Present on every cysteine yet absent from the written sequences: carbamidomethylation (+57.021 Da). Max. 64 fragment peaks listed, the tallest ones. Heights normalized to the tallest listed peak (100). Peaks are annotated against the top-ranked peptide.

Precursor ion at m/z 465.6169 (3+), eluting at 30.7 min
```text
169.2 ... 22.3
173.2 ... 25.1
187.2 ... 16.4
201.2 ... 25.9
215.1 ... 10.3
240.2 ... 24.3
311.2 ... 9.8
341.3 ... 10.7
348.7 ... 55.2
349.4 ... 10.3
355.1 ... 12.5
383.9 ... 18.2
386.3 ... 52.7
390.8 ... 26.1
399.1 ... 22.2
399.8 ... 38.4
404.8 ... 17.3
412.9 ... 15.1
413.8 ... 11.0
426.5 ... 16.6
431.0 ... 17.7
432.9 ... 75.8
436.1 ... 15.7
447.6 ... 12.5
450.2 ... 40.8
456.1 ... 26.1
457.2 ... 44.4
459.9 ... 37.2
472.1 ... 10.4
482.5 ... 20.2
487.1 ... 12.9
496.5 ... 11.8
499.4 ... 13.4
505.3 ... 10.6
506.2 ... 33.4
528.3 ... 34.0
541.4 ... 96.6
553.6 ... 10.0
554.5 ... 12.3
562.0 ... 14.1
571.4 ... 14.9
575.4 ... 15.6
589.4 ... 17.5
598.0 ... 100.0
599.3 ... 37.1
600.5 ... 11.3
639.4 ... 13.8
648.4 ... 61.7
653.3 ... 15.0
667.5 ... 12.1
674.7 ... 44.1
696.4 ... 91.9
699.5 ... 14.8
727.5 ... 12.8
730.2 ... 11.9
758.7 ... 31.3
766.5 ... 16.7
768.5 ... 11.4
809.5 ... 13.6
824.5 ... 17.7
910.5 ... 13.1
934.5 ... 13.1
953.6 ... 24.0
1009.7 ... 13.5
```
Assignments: 386.3 [y4], 457.2 [y5 +A], 528.3 [y6 +A], 599.3 [y7 +A], 696.4 [y8 +P], 348.7 [y8^2+], 824.5 [y9 +K], 412.9 [y9^2+], 953.6 [y10 +E], 541.4 [y11^2+ +K], 598.0 [y12^2+ +I], 648.4 [y13^2+ +T], 432.9 [y13^3+], 201.2 [b2 +VT], 571.4 [b5 +IKE], 699.5 [b6 +K], 1009.7 [b10], 505.3 [b10^2+], 496.5 [b10-18^2+], 399.1 [b7^2+ or y12^3+], 459.9 [precursor-18^3+], 600.5 [y7 13C]
Candidate peptides:
#1 VTIKEKPAAAPAAK | 99%
PTMs: none
Molecular formula: C63H111N17O18
Monoisotopic mass: 1393.8293 Da
Error: -0.3 ppm
Intensity explained: 54%
From protein: Titin (TTN, A0ABM5EUM0)
Position in protein: 9626-9639
Neutral mass: 1393.829 Da
Order not fixed by the main ion series: P11-K14

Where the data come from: Species sampled: Pogona vitticeps. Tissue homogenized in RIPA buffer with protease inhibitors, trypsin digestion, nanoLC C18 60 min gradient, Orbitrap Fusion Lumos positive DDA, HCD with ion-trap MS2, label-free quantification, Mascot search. Proteins were proteolysed with trypsin. The data come from Orbitrap Fusion Lumos. Fragment m/z values are accurate only to about 0.5.